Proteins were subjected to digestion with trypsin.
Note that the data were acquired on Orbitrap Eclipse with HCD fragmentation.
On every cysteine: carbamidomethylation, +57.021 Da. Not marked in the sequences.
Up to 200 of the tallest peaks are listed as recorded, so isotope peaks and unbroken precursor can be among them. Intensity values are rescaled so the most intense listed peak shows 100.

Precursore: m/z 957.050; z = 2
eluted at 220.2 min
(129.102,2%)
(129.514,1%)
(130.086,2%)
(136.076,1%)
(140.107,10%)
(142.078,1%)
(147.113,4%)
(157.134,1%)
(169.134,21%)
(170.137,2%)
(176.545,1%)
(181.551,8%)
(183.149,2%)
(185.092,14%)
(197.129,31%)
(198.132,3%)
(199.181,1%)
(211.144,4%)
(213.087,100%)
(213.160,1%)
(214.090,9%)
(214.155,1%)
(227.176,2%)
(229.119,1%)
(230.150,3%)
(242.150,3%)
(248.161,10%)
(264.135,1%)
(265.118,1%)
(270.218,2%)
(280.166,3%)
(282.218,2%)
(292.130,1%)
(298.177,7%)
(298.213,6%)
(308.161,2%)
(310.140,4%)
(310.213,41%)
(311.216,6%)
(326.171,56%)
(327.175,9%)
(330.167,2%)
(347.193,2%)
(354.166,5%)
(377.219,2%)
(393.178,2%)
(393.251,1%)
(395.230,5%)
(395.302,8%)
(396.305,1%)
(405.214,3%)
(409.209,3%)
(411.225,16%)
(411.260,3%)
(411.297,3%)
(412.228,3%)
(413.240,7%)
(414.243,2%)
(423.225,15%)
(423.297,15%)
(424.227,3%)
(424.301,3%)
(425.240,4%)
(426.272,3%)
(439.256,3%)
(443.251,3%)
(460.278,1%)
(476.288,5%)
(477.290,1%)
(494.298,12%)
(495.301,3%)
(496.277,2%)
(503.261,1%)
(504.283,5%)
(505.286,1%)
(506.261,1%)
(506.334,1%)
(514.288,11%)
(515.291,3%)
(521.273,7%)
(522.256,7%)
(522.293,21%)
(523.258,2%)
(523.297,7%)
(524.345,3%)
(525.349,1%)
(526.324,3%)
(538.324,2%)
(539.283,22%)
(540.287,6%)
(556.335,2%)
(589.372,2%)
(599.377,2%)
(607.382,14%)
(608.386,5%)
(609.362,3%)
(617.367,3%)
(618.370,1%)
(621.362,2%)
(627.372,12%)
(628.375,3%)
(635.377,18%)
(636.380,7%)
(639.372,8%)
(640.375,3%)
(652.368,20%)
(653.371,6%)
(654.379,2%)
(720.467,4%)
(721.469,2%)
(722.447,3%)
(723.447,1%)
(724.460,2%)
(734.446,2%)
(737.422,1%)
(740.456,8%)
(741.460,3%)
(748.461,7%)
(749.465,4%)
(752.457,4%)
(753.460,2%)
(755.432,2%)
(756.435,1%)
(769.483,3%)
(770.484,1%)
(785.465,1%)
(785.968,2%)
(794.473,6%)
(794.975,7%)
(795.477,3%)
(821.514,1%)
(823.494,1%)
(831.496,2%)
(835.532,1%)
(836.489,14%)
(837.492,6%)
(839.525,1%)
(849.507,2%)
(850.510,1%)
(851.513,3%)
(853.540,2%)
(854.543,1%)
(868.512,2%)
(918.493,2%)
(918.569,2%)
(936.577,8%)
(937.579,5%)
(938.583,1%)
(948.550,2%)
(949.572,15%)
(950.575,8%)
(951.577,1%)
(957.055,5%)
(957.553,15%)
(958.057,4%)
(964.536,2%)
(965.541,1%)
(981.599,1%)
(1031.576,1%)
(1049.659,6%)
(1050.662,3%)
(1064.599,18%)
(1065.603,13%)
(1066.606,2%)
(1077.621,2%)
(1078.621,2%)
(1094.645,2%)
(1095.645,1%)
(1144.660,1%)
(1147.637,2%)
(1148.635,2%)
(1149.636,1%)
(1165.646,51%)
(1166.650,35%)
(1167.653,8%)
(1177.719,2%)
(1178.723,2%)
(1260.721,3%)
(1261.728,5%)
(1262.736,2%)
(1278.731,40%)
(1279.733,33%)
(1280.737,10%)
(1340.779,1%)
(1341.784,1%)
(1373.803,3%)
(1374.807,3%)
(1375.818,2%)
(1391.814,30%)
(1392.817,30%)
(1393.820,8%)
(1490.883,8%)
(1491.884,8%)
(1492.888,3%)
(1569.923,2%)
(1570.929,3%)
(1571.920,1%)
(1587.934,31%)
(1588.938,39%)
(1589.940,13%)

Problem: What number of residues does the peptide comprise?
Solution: Number of residues: 16.

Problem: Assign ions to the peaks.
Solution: 147.113 y1, 248.161 y2, 411.225 y3, 539.283 y4, 652.368 y5, 836.489 y6, 949.572 y7, 1064.599 y8, 1165.646 y9, 1278.731 y10, 1391.814 y11, 1490.883 y12, 1587.934 y13, 794.473 y13^2+, 213.087 b2, 326.171 b3, 423.225 b4, 522.293 b5, 635.377 b6, 748.461 b7, 849.507 b8, 964.536 b9, 1077.621 b10, 129.102 y1-H2O, 130.086 y1-NH3, 230.150 y2-H2O, 521.273 y4-H2O, 522.256 y4-NH3, 1147.637 y9-H2O, 1260.721 y10-H2O, 1373.803 y11-H2O, 1569.923 y13-H2O, 785.465 y13-H2O^2+, 308.161 b3-H2O, 405.214 b4-H2O, 504.283 b5-H2O, 617.367 b6-H2O, 831.496 b8-H2O, 185.092 a2, 298.177 a3, 395.230 a4, 494.298 a5, 607.382 a6, 720.467 a7, 821.514 a8, 948.550 prec-NH3^2+, 957.055 prec^2+, 169.134 PV-CO internal, 183.149 LP-CO internal, 197.129 PV internal, 199.181 LL-CO internal, 211.144 LP internal, 213.160 VL internal, 214.155 IQ-CO internal, 227.176 LL internal, 229.119 DL internal, 242.150 IQ internal, 264.135 QY-CO internal, 265.118 YT internal, 270.218 LK(prop)-CO internal, 292.130 QY internal, 298.213 LK(prop) internal, 310.213 LPV internal, 330.167 LTD internal, 393.178 QYT internal, 411.297 LK(prop)I internal, 413.240 DLK(prop) internal, 423.297 LPVL internal, 425.240 DLPV internal, 426.272 K(prop)IQ internal, 443.251 LLTD internal, 506.261 IQYT internal, 514.288 TDLK(prop) internal, 524.345 PVLLT internal, 526.324 DLK(prop)I internal, 639.372 PVLLTD internal, 136.076 imm. Y, 170.137 PV-CO internal isotope, 198.132 PV internal isotope, 214.090 b2 isotope, 311.216 LPV internal isotope, 327.175 b3 isotope, 412.228 y3 isotope, 414.243 DLK(prop) internal isotope, 424.227 b4 isotope, 424.301 LPVL internal isotope, 495.301 a5 isotope, 505.286 b5-H2O isotope, 515.291 TDLK(prop) internal isotope, 523.258 y4-NH3 isotope, 523.297 b5 isotope, 525.349 PVLLT internal isotope, 540.287 y4 isotope, 608.386 a6 isotope, 618.370 b6-H2O isotope, 636.380 b6 isotope, 640.375 PVLLTD internal isotope, 653.371 y5 isotope, 654.379 y5 2nd isotope, 721.469 a7 isotope, 749.465 b7 isotope, 785.968 y13-H2O^2+ isotope, 794.975 y13^2+ isotope, 795.477 y13^2+ 2nd isotope, 837.492 y6 isotope, 850.510 b8 isotope, 950.575 y7 isotope, 951.577 y7 2nd isotope, 965.541 b9 isotope, 1065.603 y8 isotope, 1066.606 y8 2nd isotope, 1078.621 b10 isotope, 1148.635 y9-H2O isotope, 1149.636 y9-H2O 2nd isotope, 1166.650 y9 isotope, 1167.653 y9 2nd isotope, 1279.733 y10 isotope, 1280.737 y10 2nd isotope, 1374.807 y11-H2O isotope, 1375.818 y11-H2O 2nd isotope, 1392.817 y11 isotope, 1393.820 y11 2nd isotope, 1491.884 y12 isotope, 1492.888 y12 2nd isotope, 1570.929 y13-H2O isotope, 1571.920 y13-H2O 2nd isotope, 1588.938 y13 isotope, 1589.940 y13 2nd isotope

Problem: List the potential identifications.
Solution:
* PDLPVLLTDLK(prop)IQYTK (prob. 90%)